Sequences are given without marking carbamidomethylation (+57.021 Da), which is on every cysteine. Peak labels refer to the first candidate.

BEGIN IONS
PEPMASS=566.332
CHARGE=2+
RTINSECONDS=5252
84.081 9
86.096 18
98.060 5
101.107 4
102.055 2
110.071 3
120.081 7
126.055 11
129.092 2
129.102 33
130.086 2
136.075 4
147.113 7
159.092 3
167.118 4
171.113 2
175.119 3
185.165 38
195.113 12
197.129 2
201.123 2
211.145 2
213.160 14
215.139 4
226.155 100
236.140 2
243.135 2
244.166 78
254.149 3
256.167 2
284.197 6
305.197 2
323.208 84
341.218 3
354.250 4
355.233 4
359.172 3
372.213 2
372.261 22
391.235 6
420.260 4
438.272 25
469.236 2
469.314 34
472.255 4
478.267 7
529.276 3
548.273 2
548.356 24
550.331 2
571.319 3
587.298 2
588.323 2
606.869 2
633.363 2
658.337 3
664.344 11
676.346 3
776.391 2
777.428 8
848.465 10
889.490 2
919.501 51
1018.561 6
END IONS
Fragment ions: {"imm K-NH3": 84.081, "imm L/I": 86.096, "imm K": 101.107, "imm F": 120.081, "y1-H2O": 129.102, "y1-NH3": 130.086, "y1": 147.113, "imm W": 159.092, "a2": 185.165, "b2": 213.160, "y2-H2O": 226.155, "y2": 244.166, "AAL internal": 256.167, "b3": 284.197, "b4": 355.233, "y3": 391.235, "y4": 478.267, "y5": 664.344, "y6": 777.428, "y7": 848.465, "y8": 919.501, "y9": 1018.561}
Proposed sequence: LVAALWSFPK, probability 99%
Mods: none
Elemental formula: C57H86N12O12
Calculated monoisotopic mass: 1130.6488 Da
Bonds covered: 9 of 9
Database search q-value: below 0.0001
Protein match: RING-type domain-containing protein (TGME49_292235, S8EXE1)
Location: 865-874
Protein's organism: Toxoplasma gondii
Precursor neutral mass: 1130.649 Da

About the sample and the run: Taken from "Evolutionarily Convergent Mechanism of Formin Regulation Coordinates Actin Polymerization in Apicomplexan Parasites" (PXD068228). Organism(s): Toxoplasma gondii ME49. Conditions of this sample: strain: ME49; extract: in-gel tryptic digest. enzyme=trypsin. Instrument of acquisition: Orbitrap Eclipse.